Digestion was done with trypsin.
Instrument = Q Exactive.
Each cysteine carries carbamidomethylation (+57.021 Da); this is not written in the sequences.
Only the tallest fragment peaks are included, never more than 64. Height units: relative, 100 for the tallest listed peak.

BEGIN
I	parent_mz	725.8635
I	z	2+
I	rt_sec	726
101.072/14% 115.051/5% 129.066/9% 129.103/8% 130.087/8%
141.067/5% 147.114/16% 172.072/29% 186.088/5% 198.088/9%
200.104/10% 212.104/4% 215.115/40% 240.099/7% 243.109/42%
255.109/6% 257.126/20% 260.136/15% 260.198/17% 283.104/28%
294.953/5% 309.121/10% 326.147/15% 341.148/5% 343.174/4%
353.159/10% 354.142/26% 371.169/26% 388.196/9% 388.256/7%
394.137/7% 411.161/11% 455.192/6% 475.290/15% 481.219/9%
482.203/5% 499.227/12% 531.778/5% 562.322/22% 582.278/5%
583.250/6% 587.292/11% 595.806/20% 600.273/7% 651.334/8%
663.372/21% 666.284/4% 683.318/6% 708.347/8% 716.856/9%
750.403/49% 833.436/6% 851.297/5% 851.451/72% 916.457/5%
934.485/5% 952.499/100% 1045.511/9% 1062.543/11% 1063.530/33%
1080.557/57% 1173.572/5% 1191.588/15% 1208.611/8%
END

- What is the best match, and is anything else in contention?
  1. GGGAQQTTSTSSQLK, 0.99

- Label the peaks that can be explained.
  y1 = 147.114, y2 = 260.198, y3 = 388.256, y4 = 475.290, y5 = 562.322, y6 = 663.372, y7 = 750.403, y8 = 851.451, y9 = 952.499, y10 = 1080.557, y11 = 1208.611, b2 = 115.051, b3 = 172.072, b4 = 243.109, b5 = 371.169, b6 = 499.227, b7 = 600.273, y1-H2O = 129.103, y1-NH3 = 130.087, y8-H2O = 833.436, y9-H2O = 934.485, y10-H2O = 1062.543, y10-NH3 = 1063.530, y10-H2O²⁺ = 531.778, y11-NH3 = 1191.588, y11-H2O²⁺ = 595.806, b5-H2O = 353.159, b5-NH3 = 354.142, b6-H2O = 481.219, b6-NH3 = 482.203, b7-NH3 = 583.250, b8-H2O = 683.318, a4 = 215.115, a5 = 343.174, precursor-H2O²⁺ = 716.856, GA internal = 129.066, GGA internal = 186.088, AQ internal = 200.104, QQ internal = 257.126, Q immonium = 101.072

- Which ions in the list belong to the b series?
  b2, b3, b4, b5, b6 and b7.

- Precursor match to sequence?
  Theory gives m/z 725.8603; the error is then +4.5 ppm.

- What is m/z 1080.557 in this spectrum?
  m/z 1080.557 = y10; the last 10 residues (QTTSTSSQLK), charge 1+.

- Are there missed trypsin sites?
  Zero.